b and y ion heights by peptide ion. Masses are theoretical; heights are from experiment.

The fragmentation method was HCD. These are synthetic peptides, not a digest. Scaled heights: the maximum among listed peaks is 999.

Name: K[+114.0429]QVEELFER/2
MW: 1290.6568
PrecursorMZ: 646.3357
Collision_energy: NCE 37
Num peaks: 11
175.12 240 y1
304.16 70 y2
371.20 70 b2
451.23 110 y3
470.27 60 b3
564.31 220 y4
693.36 250 y5
822.40 460 y6
841.44 10 b6
921.47 999 y7
1049.53 350 y8

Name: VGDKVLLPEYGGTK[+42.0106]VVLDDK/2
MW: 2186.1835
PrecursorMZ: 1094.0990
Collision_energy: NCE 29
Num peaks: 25
147.11 20 y1
262.14 100 y2
272.12 10 b3
377.17 60 y3
400.22 210 b4
490.25 90 y4
499.29 330 b5
589.32 110 y5
612.37 430 b6
688.39 70 y6
725.46 759 b7
731.87 10 y13++
858.49 40 y7
951.55 10 b9
959.54 10 y8
1016.56 30 y9
1073.58 90 y10
1114.61 40 b10
1236.65 90 y11
1365.69 30 y12
1462.74 999 y13
1575.83 170 y14
1598.88 40 b15
1688.91 100 y15
1697.95 20 b16

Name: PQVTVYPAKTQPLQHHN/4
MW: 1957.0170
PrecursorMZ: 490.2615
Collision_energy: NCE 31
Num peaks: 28
133.06 90 y1
204.09 10 y3++
226.12 490 b2
270.12 300 y2
325.19 519 b3
373.19 100 y6++
407.18 190 y3
424.23 410 y11+++
426.23 350 b4
478.58 60 y12+++
487.74 20 y8++
525.30 440 b5
535.24 150 y4
551.79 200 y9++
578.31 30 y15+++
587.31 180 y10++
607.33 80 b11++
609.33 20 b16+++
635.84 999 y11++
648.32 40 y5
688.37 90 b6
717.37 140 y12++
745.37 240 y6
766.90 20 y13++
817.43 30 y14++
873.43 20 y7
974.48 80 y8
1102.58 20 y9

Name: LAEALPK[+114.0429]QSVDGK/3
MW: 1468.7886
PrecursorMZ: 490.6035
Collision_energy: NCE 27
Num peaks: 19
147.11 10 y1
185.13 240 b2
204.13 140 y2
314.17 90 b3
319.16 70 y3
385.21 130 b4
418.23 30 y4
438.23 20 y7++
486.76 999 y8++
498.29 50 b5
505.26 130 y5
543.30 200 y9++
578.82 30 y10++
633.32 110 y6
643.34 70 y11++
678.86 90 y12++
875.46 40 y7
972.51 400 y8
1085.59 30 y9

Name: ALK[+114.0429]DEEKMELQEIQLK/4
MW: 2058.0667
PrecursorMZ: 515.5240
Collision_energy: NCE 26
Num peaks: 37
147.11 90 y1
185.13 140 b2
214.14 30 b3++
251.17 50 y4++
260.20 130 y2
271.65 20 b4++
315.69 10 y5++
336.17 20 b5++
379.72 60 y6++
388.26 220 y3
396.86 40 b9+++
400.69 10 b6++
427.27 120 b3
434.55 10 b10+++
464.74 20 b7++
477.24 30 b11+++
501.34 480 y4
520.25 20 b12+++
530.26 80 b8++
542.29 40 b4
594.78 759 b9++
600.63 20 b14+++
625.66 150 y14+++
630.38 999 y5
638.33 40 b15+++
651.32 549 b10++
663.35 40 y15+++
671.34 40 b5
694.88 30 y11++
715.35 130 b11++
758.44 240 y6
779.87 120 b12++
800.38 60 b6
816.91 30 y13++
928.47 50 b7
1059.51 30 b8
1188.56 50 b9

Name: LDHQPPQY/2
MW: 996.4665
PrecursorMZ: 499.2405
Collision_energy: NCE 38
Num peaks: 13
182.08 509 y1
229.12 30 b2
247.62 70 b4++
296.15 240 b5++
310.14 50 y2
344.67 100 b6++
366.18 410 b3
407.19 130 y3
494.24 999 b4
504.25 150 y4
591.29 599 b5
688.34 100 b6
816.40 30 b7

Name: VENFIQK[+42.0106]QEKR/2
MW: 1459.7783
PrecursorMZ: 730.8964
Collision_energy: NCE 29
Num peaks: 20
175.12 210 y1
229.12 280 b2
303.21 250 y2
343.16 420 b3
429.74 20 y6++
432.26 120 y3
486.29 130 y7++
490.23 310 b4
559.82 270 y8++
560.32 250 y4
603.31 70 b5
616.84 889 y9++
681.36 509 y10++
858.48 999 y6
901.48 50 b7
971.56 769 y7
1118.63 260 y8
1158.58 50 b9
1232.67 340 y9
1361.72 20 y10

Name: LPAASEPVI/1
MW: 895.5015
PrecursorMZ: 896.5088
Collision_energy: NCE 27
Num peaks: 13
211.14 60 b2
231.17 50 y2
282.18 90 b3
328.22 440 y3
353.22 220 b4
440.25 110 b5
457.27 60 y4
544.30 20 y5
569.29 999 b6
615.33 30 y6
666.35 80 b7
765.41 260 b8
783.42 120 y8

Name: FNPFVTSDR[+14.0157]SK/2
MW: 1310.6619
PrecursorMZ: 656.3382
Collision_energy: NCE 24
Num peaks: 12
262.12 110 b2
359.17 20 b3
404.26 30 y3
506.24 30 b4
525.78 999 y9++
582.80 80 y10++
605.31 30 b5
606.32 40 y5
707.37 140 y6
806.44 90 y7
953.51 40 y8
1050.56 180 y9

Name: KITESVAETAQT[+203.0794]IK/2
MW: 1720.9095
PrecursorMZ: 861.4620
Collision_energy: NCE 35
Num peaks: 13
147.11 999 y1
242.19 842 b2
260.20 421 y2
343.23 578 b3
472.28 631 b4
515.77 210 b10++
658.38 578 b6
729.41 263 b7
858.46 578 b8
959.50 526 b9
1030.54 631 b10
1158.60 316 b11
1462.73 263 b12

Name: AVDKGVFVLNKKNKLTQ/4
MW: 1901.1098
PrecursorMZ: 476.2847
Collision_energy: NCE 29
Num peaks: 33
147.08 230 y1
171.11 230 b2
248.12 220 y2
286.14 20 b3
359.20 30 b7++
361.21 20 y3
362.89 30 y9+++
366.22 30 y6++
395.92 40 y10+++
414.23 30 b4
430.27 90 y7++
444.94 120 y11+++
487.29 260 y8++
489.30 30 y4
539.67 230 y14+++
543.84 999 y9++
570.32 420 b6
578.01 879 y15+++
586.02 30 b16+++
593.37 689 y10++
603.35 90 y5
611.03 450 y16+++
666.90 410 y11++
716.44 60 y12++
717.39 260 b7
731.44 120 y6
744.95 420 y13++
809.00 50 y14++
816.46 40 b8
859.54 40 y7
866.51 20 y15++
973.58 50 y8
1086.66 30 y9

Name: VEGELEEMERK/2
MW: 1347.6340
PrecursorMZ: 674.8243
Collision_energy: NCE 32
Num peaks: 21
147.11 200 y1
229.12 679 b2
286.14 270 b3
303.21 170 y2
411.19 70 y6++
415.18 220 b4
432.26 110 y3
467.74 150 y7++
528.27 30 b5
532.26 70 y8++
560.77 519 y9++
563.30 220 y4
625.29 460 y10++
657.31 100 b6
692.34 460 y5
821.38 709 y6
934.47 589 y7
1063.51 80 y8
1120.53 999 y9
1202.54 20 b10
1249.57 210 y10

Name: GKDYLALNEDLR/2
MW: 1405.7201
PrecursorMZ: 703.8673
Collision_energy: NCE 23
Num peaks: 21
175.12 80 y1
186.12 320 b2
288.20 829 y2
301.15 220 b3
403.23 70 y3
464.21 270 b4
532.27 70 y4
577.30 430 b5
646.32 410 y5
648.34 330 b6
675.36 50 y11++
759.40 549 y6
761.42 260 b7
830.44 999 y7
875.46 30 b8
943.52 460 y8
1004.50 40 b9
1106.58 290 y9
1119.53 729 b10
1221.61 519 y10
1232.62 50 b11

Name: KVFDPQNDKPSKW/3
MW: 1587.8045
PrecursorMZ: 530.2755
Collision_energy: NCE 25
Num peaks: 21
205.10 200 y1
228.17 70 b2
259.14 10 y4++
323.19 50 y5++
333.19 30 y2
375.24 30 b3
437.72 30 y7++
490.27 340 b4
517.28 170 y4
550.28 999 y9++
607.79 80 y10++
628.82 20 b11++
645.37 30 y5
681.33 350 y11++
692.86 210 b12++
715.38 20 b6
730.86 210 y12++
760.40 20 y6
874.44 40 y7
944.45 30 b8
1099.55 20 y9